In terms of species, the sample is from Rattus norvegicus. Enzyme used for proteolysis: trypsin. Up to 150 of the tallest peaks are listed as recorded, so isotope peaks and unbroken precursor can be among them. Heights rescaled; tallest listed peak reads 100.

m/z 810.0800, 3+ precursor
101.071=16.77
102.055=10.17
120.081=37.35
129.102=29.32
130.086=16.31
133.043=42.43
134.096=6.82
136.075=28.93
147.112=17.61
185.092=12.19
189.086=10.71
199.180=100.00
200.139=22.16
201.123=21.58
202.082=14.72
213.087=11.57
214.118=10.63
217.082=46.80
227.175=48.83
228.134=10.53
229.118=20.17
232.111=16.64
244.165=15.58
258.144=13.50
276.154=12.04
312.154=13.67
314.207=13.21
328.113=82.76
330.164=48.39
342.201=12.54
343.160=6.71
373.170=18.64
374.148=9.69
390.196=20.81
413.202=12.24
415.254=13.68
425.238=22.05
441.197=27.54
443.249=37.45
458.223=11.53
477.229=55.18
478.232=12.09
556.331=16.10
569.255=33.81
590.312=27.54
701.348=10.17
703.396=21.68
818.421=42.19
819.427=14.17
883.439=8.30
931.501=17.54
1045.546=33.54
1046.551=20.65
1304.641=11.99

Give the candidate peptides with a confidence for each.
  LISELPDDLQC(+57.02)VNIDLLSNEK (99%)

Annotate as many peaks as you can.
{"101.071": "immonium Q", "102.055": "immonium E", "129.102": "y1-H2O", "130.086": "y1-NH3", "133.043": "immonium C(cam)", "147.112": "y1", "185.092": "internal PD-CO", "189.086": "internal SE-CO", "199.180": "a2", "200.139": "internal NI-CO", "201.123": "internal IS", "202.082": "internal SN", "213.087": "internal PD", "214.118": "internal VN", "217.082": "internal SE", "227.175": "b2", "228.134": "internal NI", "229.118": "internal DL", "258.144": "y2-H2O", "276.154": "y2", "312.154": "internal ISE-H2O", "314.207": "b3", "328.113": "internal PDD", "330.164": "internal ISE", "342.201": "internal IDL", "343.160": "internal NID", "373.170": "y3-NH3", "374.148": "internal C(+57.02)VN", "390.196": "y3", "415.254": "a4", "425.238": "b4-H2O", "441.197": "internal LPDD", "443.249": "b4", "477.229": "y4", "478.232": "y4 isotope", "556.331": "b5", "569.255": "internal PDDLQ", "590.312": "y5", "703.396": "y6", "818.421": "y7", "819.427": "y7 isotope", "883.439": "b8", "931.501": "y8", "1045.546": "y9", "1046.551": "y9 isotope", "1304.641": "y11"}

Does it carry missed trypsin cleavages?
Count: 0.

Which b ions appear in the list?
b2, b3, b4, b5 and b8.